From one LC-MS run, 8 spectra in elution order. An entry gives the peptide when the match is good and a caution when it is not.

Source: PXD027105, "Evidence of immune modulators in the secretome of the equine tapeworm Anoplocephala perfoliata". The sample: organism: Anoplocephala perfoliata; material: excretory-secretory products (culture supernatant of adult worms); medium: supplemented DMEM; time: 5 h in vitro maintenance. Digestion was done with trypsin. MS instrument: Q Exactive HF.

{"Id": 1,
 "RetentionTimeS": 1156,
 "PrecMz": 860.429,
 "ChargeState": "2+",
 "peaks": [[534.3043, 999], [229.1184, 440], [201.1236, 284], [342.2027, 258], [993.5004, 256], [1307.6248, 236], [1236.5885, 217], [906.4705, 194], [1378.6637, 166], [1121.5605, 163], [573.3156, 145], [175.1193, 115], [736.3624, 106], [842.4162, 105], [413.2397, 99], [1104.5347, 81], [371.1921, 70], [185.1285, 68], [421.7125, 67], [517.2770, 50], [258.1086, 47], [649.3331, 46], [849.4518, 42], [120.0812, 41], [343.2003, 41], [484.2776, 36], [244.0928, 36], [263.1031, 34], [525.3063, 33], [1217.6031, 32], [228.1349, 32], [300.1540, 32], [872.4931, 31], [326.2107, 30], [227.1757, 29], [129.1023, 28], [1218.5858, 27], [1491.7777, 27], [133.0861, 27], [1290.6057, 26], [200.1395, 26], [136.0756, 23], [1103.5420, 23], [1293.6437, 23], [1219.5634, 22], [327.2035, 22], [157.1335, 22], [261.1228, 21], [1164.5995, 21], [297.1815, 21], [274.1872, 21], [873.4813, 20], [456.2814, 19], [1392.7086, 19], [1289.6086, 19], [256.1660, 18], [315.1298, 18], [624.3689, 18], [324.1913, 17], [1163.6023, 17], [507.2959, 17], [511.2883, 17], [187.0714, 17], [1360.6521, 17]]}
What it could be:
- N(+0.98)LLAGDQTGLSDPYVR - 98%
Mods: deamidation on N1
Calculated mass: 1718.8475 Da
Observed mass: 1718.843 Da
Order not fixed by the main ion series: N1-L2, G5-T8, P13-Y14
Matched peaks:
imm Y: 136.08
internal LA-CO: 157.13
y1: 175.12
internal LA: 185.13
a2: 201.12
internal LL: 227.18
b2: 229.12
internal DQ: 244.09
internal PY: 261.12
y2: 274.19
b3-H2O: 324.19
b3: 342.20
b4: 413.24
y4-NH3: 517.28
y4: 534.30
y5: 649.33
y6: 736.36
y7: 849.45
y8: 906.47
y12-H2O: 1289.61
y12-NH3: 1290.61
y12: 1307.62
y13-H2O: 1360.65
y13: 1378.66

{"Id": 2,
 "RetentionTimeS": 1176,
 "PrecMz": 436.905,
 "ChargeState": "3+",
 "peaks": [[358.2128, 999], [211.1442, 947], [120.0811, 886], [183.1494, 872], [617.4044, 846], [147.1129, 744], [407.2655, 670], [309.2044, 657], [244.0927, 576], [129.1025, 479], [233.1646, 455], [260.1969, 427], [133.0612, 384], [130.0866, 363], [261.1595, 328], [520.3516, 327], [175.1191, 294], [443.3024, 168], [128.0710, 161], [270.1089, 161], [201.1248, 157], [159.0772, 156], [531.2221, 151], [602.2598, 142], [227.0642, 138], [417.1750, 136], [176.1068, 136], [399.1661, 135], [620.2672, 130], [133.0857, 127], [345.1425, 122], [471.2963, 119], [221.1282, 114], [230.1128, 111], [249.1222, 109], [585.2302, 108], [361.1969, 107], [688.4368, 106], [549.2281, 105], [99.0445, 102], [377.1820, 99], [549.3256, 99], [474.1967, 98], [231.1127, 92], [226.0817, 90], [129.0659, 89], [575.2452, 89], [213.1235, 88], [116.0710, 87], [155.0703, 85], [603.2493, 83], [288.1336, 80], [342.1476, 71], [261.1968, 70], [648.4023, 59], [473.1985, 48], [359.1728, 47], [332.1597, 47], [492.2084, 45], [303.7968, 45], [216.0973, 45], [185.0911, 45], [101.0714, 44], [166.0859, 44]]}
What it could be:
- DQFTGAAPIFIK isolated at M+1 - 99%
Mods: none
Calculated mass: 1306.6921 Da
Observed mass: 1307.693 Da (M+1 peak)
Order not fixed by the main ion series: D1-Q2, F3-T4
Matched peaks:
imm Q: 101.07
imm F: 120.08
internal GA: 129.07
y1-H2O: 129.10
y1-NH3: 130.09
y1: 147.11
internal TG: 159.08
internal PI-CO: 183.15
internal PI: 211.14
a2: 216.10
internal FT-CO: 221.13
b2-H2O: 226.08
b2-NH3: 227.06
internal TGA: 230.11
internal FT-H2O: 231.11
internal IF-CO: 233.16
b2: 244.09
internal FT: 249.12
y2: 260.20
internal IF: 261.16
y5++: 309.20
internal PIF: 358.21
internal QFT-H2O: 359.17
internal QFT: 377.18
y3: 407.27
internal PIFI: 471.30
b4-H2O: 474.20
b4: 492.21
y4: 520.35
b5-H2O: 531.22
b5: 549.23
b6-H2O: 602.26
y5: 617.40
b6: 620.27
y6: 688.44

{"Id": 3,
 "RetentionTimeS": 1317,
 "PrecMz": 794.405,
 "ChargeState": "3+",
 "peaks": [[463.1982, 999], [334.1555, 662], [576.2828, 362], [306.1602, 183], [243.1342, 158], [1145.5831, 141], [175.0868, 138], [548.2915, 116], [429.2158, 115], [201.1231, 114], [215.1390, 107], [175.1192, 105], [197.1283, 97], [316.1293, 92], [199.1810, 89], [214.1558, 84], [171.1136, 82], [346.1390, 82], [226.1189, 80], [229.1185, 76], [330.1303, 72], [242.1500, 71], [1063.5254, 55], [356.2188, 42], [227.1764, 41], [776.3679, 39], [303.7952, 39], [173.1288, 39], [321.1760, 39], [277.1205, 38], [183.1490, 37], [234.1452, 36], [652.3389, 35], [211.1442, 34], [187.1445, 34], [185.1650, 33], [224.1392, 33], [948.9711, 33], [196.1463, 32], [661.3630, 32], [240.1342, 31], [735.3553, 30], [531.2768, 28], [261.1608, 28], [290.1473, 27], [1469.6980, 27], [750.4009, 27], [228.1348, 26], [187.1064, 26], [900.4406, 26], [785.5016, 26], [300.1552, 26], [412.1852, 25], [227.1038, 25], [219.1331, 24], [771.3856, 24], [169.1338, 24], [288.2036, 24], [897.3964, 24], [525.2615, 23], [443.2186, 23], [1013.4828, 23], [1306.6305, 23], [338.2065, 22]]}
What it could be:
- QLLEAVASVYDKYEFGFVSSK isolated at M+1 - 60%
- Q(+0.98)LLEAVASVYDKYEFGFVSSK - 30%
Observed mass: 2380.193 Da (M+1 peak)
Matched peaks (top candidate):
a2: 214.16
b2-H2O: 224.14
y2: 234.15
b2: 242.15
y3: 321.18
b3-NH3: 338.21
y12++: 735.36
y13-NH3++: 776.37
y8: 900.44
y17++: 948.97
y18++: 1013.48
y9: 1063.53
y11: 1306.63
y12: 1469.70

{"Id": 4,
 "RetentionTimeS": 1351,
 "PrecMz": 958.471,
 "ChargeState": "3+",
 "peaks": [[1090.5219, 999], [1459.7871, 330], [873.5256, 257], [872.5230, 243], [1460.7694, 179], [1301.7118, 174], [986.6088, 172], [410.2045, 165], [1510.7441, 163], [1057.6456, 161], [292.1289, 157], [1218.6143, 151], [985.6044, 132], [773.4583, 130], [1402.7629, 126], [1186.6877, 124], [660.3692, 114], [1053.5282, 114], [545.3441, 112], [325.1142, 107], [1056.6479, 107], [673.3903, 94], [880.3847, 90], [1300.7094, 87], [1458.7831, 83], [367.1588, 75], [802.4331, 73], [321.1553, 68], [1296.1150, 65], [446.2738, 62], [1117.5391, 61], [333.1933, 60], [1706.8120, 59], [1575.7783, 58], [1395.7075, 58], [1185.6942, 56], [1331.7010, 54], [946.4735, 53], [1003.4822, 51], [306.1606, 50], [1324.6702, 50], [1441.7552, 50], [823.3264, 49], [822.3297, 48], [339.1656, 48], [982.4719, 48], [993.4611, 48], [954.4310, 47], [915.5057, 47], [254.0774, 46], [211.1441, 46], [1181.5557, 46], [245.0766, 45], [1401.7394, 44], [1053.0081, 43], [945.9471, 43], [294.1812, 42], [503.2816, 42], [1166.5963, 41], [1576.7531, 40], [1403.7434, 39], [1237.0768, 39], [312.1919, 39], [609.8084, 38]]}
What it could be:
- APLTQQEVDALMDELKPLTTNEEMR isolated at M+1 - 99%
Mods: none
Calculated mass: 2871.3994 Da
Observed mass: 2872.391 Da (M+1 peak)
Order not fixed by the main ion series: A1-L3, T4-Q5, T19-E23, M24-R25
Matched peaks:
internal PLT-H2O: 294.18
y2: 306.16
internal PLT: 312.19
y10++: 609.81
y7: 880.38
b9: 982.47
y8: 993.46
y17++: 1003.48
y18++: 1053.01
b10: 1053.53
y9: 1090.52
y19++: 1117.54
b11: 1166.60
y20++: 1181.56
y10: 1218.61
y21-NH3++: 1237.08
y22++: 1296.12
y11: 1331.70
y12: 1460.77
y13: 1575.78
y14: 1706.81

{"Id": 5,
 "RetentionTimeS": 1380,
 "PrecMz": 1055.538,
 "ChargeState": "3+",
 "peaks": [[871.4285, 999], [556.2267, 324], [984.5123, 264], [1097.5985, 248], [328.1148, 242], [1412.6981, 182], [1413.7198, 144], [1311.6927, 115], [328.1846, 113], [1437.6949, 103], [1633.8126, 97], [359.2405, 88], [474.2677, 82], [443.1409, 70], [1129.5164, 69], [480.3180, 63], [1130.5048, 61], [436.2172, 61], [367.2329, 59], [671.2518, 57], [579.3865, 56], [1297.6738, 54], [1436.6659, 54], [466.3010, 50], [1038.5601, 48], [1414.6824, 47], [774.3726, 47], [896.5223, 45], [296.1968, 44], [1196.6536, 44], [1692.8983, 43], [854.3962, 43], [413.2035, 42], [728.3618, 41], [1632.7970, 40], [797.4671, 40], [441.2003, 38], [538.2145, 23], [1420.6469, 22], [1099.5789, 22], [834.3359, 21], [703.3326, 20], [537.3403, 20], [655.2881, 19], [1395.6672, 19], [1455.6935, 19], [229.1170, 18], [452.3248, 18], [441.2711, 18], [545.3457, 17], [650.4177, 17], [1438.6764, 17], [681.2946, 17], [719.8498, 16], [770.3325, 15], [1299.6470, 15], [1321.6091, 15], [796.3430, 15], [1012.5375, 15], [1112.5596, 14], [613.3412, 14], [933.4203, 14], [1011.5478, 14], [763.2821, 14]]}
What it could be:
- LGIPVVAMVDTNADPDDIDIIIPANDDAIR isolated at M+3 - 45%
- LGIPVVAMVDTN(+0.98)ADPDDIDIIIPANDDAIR isolated at M+2 - 45%
Observed mass: 3163.592 Da (M+3 peak)
Matched peaks (top candidate):
internal DI: 229.12
internal PVV: 296.20
internal DPD: 328.11
y3: 359.24
internal GIPV: 367.23
y8++: 436.22
internal PDDI: 441.20
internal DPDD: 443.14
a5: 452.32
y4: 474.27
b5: 480.32
internal PDDID: 556.23
b6: 579.39
b7: 650.42
y6: 703.33
y7: 774.37
y8-NH3: 854.40
y8: 871.43
y9: 984.51
y10: 1097.60

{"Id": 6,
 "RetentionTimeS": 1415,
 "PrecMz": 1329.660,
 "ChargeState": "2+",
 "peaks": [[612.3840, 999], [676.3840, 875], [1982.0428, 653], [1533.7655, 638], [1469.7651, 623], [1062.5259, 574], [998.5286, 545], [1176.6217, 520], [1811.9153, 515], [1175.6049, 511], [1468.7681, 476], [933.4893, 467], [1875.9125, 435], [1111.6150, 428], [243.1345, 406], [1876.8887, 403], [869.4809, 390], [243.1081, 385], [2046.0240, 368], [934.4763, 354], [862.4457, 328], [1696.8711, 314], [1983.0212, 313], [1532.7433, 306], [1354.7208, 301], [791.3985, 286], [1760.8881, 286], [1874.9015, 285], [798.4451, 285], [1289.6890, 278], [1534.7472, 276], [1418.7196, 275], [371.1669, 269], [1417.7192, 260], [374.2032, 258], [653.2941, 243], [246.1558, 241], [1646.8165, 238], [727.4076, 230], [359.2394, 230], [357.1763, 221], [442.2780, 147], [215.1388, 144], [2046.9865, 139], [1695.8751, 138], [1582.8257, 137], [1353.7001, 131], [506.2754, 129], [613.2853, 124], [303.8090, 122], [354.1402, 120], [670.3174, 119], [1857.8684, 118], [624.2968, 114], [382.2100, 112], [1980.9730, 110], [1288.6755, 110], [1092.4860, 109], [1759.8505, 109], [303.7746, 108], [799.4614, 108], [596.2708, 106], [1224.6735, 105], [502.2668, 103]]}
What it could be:
- IENQQGIDNLDEIIEAADGIM(+15.99)IAR isolated at M+1 - 55%
- IENQQGIDN(+0.98)LDEIIEAADGIM(+15.99)IAR - 45%
Observed mass: 2657.305 Da (M+1 peak)
Matched peaks (top candidate):
a2: 215.14
b2: 243.13
y2: 246.16
b3: 357.18
y3: 359.24
internal NQQ: 371.17
y4-CH4SO: 442.28
y4: 506.28
b5-NH3: 596.27
y6-CH4SO: 612.38
b5: 613.29
b6-NH3: 653.29
b6: 670.32
y6: 676.38
y7-CH4SO: 727.41
y7: 791.40
y8-CH4SO: 798.45
y8: 862.45
y9-CH4SO: 869.48
y9: 933.49
y10-CH4SO: 998.53
y10: 1062.53
y11-CH4SO: 1111.62
y11: 1175.60
y12: 1288.68
y12 M+1: 1289.69
y13: 1417.72
y13 M+1: 1418.72
y14-CH4SO: 1468.77
y14-CH4SO M+1: 1469.77
y14: 1532.74
y17-NH3: 1857.87
y17: 1874.90
y17 M+1: 1875.91

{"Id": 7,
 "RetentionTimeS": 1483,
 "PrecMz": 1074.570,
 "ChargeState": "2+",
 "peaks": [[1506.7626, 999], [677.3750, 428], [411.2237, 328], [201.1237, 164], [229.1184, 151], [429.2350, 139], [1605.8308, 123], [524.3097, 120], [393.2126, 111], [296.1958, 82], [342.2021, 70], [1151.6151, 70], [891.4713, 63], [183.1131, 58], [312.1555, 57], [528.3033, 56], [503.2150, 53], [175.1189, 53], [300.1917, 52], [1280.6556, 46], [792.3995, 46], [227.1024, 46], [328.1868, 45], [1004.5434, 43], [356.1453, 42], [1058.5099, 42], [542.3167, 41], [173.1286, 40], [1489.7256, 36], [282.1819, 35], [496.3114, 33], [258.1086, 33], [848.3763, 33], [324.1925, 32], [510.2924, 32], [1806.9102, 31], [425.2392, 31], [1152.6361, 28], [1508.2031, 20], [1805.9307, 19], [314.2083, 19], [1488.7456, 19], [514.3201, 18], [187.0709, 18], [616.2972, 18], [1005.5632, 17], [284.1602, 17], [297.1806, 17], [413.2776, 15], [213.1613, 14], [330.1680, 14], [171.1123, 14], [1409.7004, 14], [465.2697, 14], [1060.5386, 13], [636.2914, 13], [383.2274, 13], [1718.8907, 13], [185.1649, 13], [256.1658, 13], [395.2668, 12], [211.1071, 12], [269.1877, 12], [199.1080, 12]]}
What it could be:
- EVISLVPEEFIVDGFQGIR isolated at M+1 - 99%
Mods: none
Calculated mass: 2146.1310 Da
Observed mass: 2147.125 Da (M+1 peak)
Order not fixed by the main ion series: E1-V2, G14-I18
Matched peaks:
internal GI: 171.11
y1: 175.12
internal VI-CO: 185.16
internal PE-CO: 199.11
a2: 201.12
b2-H2O: 211.11
internal VI: 213.16
internal PE: 227.10
b2: 229.12
internal VIS-H2O: 282.18
internal VIS: 300.19
a3: 314.21
b3-H2O: 324.19
internal IVD: 328.19
b3: 342.20
internal PEE: 356.15
b4-H2O: 411.22
internal VISL: 413.28
b4: 429.24
internal PEEF: 503.22
a5: 514.32
b5-H2O: 524.31
b5: 542.32
internal PEEFI: 616.30
y6: 677.38
y7: 792.40
y8: 891.47
y9: 1004.54
y10: 1151.62
y11: 1280.66
y12: 1409.70
y13-H2O: 1488.75
y13-NH3: 1489.73
y13: 1506.76
y14: 1605.83
y15: 1718.89
y16: 1805.93

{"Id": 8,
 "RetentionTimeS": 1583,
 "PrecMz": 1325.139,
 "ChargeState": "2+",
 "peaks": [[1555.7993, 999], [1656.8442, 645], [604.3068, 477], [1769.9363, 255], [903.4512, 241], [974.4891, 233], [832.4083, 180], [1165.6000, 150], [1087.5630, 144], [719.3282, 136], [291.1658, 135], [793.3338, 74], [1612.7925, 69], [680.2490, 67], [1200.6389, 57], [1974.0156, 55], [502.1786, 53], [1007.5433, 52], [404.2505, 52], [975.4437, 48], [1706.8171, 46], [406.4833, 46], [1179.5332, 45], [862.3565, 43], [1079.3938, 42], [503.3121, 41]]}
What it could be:
- YKPDSSDFTEEAISAFVEEVLSGK isolated at M+1 - 90%
Mods: none
Calculated mass: 2647.2541 Da
Observed mass: 2648.263 Da (M+1 peak)
Order not fixed by the main ion series: Y1-D7, F8-I13, S14-A15, F16-E19, S22-K24
Matched peaks:
y3: 291.17
y4: 404.25
y5: 503.31
b7: 793.33
y9: 1007.54
y11: 1165.60
b21++: 1179.53